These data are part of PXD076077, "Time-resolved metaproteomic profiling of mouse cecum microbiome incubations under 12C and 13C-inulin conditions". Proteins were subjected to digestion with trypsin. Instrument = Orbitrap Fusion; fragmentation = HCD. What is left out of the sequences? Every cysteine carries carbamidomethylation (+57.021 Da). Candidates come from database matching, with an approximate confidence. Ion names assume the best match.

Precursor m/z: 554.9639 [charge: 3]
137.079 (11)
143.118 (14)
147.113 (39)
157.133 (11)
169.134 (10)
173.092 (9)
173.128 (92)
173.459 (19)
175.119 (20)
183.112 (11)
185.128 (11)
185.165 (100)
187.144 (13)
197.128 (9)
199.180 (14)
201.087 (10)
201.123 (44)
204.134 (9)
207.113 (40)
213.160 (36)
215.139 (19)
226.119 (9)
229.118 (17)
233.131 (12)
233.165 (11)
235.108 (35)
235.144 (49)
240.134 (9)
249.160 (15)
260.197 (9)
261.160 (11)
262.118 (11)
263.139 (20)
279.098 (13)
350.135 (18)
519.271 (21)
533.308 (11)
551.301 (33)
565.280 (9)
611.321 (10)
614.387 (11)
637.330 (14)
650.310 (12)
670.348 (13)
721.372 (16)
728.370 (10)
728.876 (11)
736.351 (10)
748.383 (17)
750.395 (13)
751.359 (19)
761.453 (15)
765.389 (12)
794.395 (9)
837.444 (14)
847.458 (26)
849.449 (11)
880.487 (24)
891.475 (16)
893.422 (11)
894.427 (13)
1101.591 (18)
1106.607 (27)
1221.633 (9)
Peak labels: y1 +K = 147.113, y5 = 614.387, y9 = 1101.591, y9^2+ = 551.301, b2 +VI = 213.160, a2 = 185.165
Best candidate: VIAYDPFENPELKK
ID confidence: 90%
Other candidates: none close
Theoretical neutral mass: 1661.8665 Da
Precursor error: +2.0 ppm
Matched intensity: 20%
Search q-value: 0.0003